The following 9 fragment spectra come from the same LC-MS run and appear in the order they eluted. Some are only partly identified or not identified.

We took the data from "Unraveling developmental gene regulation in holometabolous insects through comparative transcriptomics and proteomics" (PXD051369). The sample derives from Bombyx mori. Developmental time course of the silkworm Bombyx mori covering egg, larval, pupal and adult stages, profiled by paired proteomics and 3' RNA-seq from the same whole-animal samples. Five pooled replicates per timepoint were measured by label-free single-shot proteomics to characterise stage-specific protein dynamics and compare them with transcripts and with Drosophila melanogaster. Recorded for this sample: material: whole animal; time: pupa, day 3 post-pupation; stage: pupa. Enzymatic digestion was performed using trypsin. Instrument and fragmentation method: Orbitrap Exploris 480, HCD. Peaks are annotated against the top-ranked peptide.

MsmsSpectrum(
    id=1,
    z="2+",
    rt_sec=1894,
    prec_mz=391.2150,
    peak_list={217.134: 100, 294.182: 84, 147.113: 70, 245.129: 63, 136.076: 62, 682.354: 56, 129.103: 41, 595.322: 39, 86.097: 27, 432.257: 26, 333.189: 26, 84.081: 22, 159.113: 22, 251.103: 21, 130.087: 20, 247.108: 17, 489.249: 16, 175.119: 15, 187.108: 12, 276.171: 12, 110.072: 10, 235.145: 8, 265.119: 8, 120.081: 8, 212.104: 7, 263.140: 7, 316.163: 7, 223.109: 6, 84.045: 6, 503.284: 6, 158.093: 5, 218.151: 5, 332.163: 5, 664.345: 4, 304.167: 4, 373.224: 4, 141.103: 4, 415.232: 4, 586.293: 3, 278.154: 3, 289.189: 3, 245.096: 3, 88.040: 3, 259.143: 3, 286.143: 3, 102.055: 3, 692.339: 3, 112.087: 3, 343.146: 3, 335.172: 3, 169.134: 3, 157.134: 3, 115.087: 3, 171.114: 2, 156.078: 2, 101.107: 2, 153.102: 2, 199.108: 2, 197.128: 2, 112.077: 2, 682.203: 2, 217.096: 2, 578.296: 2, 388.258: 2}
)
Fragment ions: 175.119 (y1), 333.189 (y3), 432.257 (y4), 595.322 (y5), 682.354 (y6), 187.108 (b2), 158.093 (y1-NH3), 259.143 (y2-NH3), 316.163 (y3-NH3), 415.232 (y4-NH3), 578.296 (y5-NH3), 664.345 (y6-H2O), 332.163 (b3-H2O), 159.113 (a2), 112.087 (imm. R-NH3), 136.076 (imm. Y)
Peptide: VSYVGTR
Confidence: 98%
Other possibilities: none close
Explained intensity: 31%
Cleavages seen: 5 of 6
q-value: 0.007
Source protein: Uncharacterized protein (101738880, A0A8R2R959)

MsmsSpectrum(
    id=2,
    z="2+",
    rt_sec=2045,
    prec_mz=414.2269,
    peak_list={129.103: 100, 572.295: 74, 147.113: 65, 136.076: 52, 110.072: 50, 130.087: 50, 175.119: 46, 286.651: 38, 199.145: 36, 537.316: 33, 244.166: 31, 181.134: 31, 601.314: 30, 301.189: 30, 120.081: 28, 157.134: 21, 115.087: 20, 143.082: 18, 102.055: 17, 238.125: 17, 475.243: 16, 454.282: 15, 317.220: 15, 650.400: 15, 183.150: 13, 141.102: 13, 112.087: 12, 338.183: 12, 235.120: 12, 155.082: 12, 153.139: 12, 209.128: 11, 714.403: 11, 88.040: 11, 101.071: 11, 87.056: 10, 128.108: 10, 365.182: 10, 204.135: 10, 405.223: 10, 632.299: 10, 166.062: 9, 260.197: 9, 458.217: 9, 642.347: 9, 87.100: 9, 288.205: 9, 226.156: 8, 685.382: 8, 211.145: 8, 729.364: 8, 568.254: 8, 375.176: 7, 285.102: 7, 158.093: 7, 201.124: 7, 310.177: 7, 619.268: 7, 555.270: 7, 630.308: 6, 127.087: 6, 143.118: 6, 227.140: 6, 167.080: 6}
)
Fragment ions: 175.119 (y1), 338.183 (y2), 475.243 (y3), 572.295 (y4), 286.651 (y4(2+)), 685.382 (y5), 143.082 (b2), 158.093 (y1-NH3), 458.217 (y3-NH3), 555.270 (y4-NH3), 115.087 (a2), 405.223 (precursor-H2O(2+)), 110.072 (imm. H), 112.087 (imm. R-NH3), 136.076 (imm. Y)
Peptide: AALPHYR
Confidence: 85%
Other possibilities: another sequence or form, 15%
Explained intensity: 31%
Cleavages seen: 5 of 6
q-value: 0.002
Source protein: Nodal modulator 1 (A0A8R2LWA9)

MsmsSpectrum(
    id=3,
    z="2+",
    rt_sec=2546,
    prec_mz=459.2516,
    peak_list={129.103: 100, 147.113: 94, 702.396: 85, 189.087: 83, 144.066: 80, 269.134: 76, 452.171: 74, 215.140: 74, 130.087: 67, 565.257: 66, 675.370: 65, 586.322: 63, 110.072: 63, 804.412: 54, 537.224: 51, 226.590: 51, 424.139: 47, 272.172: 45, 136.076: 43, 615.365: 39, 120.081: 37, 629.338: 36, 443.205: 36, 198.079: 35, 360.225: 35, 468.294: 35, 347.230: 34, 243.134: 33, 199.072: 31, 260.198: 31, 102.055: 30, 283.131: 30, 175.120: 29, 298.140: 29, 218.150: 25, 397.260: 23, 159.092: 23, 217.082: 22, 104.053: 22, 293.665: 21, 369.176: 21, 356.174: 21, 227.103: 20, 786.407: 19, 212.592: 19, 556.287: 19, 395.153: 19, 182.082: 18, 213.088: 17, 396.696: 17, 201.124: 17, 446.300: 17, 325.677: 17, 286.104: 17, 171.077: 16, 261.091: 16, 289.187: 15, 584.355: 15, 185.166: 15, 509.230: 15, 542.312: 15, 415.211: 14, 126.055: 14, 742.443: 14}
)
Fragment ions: 147.113 (y1), 260.198 (y2), 347.230 (y3), 446.300 (y4), 675.370 (y6), 804.412 (y7), 243.134 (b2), 129.103 (y1-H2O), 130.087 (y1-NH3), 786.407 (y7-H2O), 215.140 (a2), 102.055 (imm. E)
Peptide: LENDVSLK
Confidence: 95%
Other possibilities: none close
Explained intensity: 27%
Cleavages seen: 6 of 7
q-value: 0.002
Source protein: Nucleolar protein 58 (101742458, A0A8R2AUZ6)

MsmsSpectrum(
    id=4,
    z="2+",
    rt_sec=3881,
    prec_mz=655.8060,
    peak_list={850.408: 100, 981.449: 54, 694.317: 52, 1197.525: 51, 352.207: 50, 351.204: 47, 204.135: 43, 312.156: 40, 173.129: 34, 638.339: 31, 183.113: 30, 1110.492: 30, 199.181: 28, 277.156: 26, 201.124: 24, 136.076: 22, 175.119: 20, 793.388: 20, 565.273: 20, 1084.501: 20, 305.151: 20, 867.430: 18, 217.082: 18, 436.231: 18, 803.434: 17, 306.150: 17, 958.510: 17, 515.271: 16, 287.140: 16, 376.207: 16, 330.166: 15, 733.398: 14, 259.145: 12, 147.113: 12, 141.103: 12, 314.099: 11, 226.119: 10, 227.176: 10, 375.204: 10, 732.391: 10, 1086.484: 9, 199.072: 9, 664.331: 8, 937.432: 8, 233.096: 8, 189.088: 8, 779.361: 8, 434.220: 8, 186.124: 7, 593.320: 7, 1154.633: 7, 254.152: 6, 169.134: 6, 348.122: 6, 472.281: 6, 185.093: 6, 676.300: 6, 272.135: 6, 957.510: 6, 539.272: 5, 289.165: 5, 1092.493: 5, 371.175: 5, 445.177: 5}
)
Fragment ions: 175.119 (y1), 289.165 (y2), 436.231 (y3), 565.273 (y4), 694.317 (y5), 793.388 (y6), 850.408 (y7), 1197.525 (y10), 272.135 (y2-NH3), 348.122 (internal AEM[Oxidation])
Peptide: IAEM[Oxidation]GVEEFNR
Confidence: 99%
Other possibilities: none close
Explained intensity: 25%
Cleavages seen: 8 of 10
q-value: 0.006
Source protein: Mitochondrial genome maintenance exonuclease 1 (101746665, A0A8R1WLC6)

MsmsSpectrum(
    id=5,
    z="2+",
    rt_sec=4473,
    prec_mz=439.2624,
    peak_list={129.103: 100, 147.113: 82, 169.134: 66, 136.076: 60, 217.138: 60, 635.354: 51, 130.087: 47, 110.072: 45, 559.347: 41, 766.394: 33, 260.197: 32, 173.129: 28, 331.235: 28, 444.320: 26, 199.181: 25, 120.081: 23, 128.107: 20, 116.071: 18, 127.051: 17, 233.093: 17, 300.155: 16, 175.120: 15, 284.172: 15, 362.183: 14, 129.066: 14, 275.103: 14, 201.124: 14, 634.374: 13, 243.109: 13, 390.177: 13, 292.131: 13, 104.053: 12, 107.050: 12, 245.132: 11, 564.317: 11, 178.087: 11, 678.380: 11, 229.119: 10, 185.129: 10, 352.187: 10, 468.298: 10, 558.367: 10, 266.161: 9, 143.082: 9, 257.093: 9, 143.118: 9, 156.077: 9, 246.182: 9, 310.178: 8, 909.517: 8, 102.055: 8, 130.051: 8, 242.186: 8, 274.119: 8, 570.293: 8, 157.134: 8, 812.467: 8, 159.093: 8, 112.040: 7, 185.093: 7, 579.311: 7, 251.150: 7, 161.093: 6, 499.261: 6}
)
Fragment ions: -
Peptide: no reliable match

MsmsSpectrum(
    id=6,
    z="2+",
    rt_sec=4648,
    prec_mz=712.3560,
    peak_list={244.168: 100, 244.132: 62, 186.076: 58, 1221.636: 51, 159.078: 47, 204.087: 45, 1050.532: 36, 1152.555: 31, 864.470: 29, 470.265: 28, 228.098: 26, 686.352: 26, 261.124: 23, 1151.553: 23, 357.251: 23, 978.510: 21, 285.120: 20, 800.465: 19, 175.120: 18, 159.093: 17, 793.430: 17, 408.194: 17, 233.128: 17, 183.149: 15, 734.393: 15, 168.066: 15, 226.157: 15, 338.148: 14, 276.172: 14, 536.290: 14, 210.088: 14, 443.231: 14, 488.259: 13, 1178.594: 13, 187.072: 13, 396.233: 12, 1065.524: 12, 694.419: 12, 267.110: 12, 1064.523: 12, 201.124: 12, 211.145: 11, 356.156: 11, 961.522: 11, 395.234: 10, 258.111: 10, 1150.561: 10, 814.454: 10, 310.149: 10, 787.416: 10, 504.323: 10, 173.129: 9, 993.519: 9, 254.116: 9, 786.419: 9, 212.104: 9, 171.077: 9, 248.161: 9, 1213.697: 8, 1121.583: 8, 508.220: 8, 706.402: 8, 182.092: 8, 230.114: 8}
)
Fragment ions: 244.168 (y2), 357.251 (y3), 504.323 (y4), 706.402 (y6), 793.430 (y7), 864.470 (y8), 993.519 (y9), 1050.532 (y10), 1121.583 (y11), 1178.594 (y12), 226.157 (y2-H2O), 488.259 (y9-H2O(2+)), 228.098 (b3-H2O), 285.120 (b4-H2O), 356.156 (b5-H2O), 212.104 (internal TGA-H2O), 230.114 (internal TGA), 258.111 (internal AGE)
Peptide: GSTGAGEASMAFLPK
Confidence: 90%
Other possibilities: none close
Explained intensity: 30%
Cleavages seen: 10 of 14
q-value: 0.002

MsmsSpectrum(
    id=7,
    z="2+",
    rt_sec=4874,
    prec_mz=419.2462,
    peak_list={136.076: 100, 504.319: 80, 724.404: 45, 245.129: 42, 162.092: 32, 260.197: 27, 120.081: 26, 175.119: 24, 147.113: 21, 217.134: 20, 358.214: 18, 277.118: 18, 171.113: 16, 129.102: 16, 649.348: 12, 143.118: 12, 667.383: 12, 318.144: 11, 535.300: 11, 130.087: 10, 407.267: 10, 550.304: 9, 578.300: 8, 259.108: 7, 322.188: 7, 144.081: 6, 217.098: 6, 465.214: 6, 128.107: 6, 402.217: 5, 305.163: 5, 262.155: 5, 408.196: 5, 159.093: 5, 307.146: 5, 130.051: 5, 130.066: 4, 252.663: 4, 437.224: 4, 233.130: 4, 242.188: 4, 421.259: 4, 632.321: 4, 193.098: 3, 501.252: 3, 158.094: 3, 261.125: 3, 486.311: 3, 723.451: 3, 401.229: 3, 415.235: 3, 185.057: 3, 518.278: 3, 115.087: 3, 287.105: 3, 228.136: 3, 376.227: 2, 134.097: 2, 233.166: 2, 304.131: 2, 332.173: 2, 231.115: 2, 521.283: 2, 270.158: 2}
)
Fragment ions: 147.113 (y1), 260.197 (y2), 407.267 (y3), 504.319 (y4), 252.663 (y4(2+)), 667.383 (y5), 724.404 (y6), 171.113 (b2), 578.300 (b5), 129.102 (y1-H2O), 130.087 (y1-NH3), 242.188 (y2-H2O), 486.311 (y4-H2O), 143.118 (a2), 550.304 (a5), 217.134 (internal PF-CO), 233.130 (internal YP-CO), 245.129 (internal PF), 261.125 (internal YP), 318.144 (internal GYP), 358.214 (internal PFL), 408.196 (internal YPF), 465.214 (internal GYPF), 120.081 (imm. F), 136.076 (imm. Y)
Peptide: LGYPFLK
Confidence: 95%
Other possibilities: none close
Explained intensity: 69%
Cleavages seen: 6 of 6
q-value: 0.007
Source protein: Uncharacterized protein (A0A8R2M6T6)

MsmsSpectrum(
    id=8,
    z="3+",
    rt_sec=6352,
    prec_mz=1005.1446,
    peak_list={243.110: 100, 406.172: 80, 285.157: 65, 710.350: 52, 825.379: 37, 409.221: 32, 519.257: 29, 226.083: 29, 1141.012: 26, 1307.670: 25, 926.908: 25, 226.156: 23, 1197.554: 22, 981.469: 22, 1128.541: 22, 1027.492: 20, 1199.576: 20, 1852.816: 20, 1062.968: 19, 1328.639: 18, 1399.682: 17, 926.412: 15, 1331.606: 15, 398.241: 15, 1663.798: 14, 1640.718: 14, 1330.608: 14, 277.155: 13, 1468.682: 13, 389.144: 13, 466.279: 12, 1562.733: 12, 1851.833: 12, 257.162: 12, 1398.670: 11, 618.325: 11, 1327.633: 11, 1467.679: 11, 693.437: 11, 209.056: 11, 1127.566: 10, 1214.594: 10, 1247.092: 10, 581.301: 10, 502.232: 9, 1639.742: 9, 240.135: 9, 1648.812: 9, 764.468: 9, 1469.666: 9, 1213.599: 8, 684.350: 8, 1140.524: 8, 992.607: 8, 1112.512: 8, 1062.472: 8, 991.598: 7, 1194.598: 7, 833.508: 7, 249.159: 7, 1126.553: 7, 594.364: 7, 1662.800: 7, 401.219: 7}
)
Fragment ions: -
Peptide: unidentified
A peptide near this m/z would explain some peaks: GNLIPKPASLVASVTYANSVSMLDDKYR, charge 3, m/z 1003.86; its peaks: 285.157 (b3), 398.241 (b4), 466.279 (y3), 581.301 (y4), 991.598 (b10), 1027.492 (y8), 1126.553 (y9), 1327.633 (y11), 1398.670 (y12)

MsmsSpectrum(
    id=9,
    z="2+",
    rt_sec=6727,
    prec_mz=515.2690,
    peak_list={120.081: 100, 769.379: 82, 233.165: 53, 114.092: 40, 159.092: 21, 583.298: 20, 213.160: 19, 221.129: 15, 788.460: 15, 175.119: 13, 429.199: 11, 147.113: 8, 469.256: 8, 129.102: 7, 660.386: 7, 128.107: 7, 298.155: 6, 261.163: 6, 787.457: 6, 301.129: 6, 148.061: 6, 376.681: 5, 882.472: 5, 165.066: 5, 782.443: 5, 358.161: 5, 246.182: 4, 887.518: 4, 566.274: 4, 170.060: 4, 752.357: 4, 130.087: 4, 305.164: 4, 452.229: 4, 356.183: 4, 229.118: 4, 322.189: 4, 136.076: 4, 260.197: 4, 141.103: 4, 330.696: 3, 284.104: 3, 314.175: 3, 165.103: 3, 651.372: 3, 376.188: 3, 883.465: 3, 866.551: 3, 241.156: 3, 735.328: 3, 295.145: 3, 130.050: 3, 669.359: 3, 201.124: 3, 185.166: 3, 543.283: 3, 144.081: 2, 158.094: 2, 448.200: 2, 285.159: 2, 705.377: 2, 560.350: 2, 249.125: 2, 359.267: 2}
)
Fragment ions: 175.119 (y1), 322.189 (y2), 469.256 (y3), 583.298 (y4), 769.379 (y5), 882.472 (y6), 261.163 (b2), 158.094 (y1-NH3), 305.164 (y2-NH3), 452.229 (y3-NH3), 566.274 (y4-NH3), 752.357 (y5-NH3), 376.681 (y5-NH3(2+)), 233.165 (a2), 295.145 (internal FF), 301.129 (internal WN), 448.200 (internal WNF), 120.081 (imm. F), 159.092 (imm. W)
Peptide: FIWNFFR
Confidence: 98%
Other possibilities: none close
Explained intensity: 57%
Cleavages seen: 6 of 6
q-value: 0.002
Source protein: Xenotropic and polytropic retrovirus receptor 1 (A0A8R1WL53)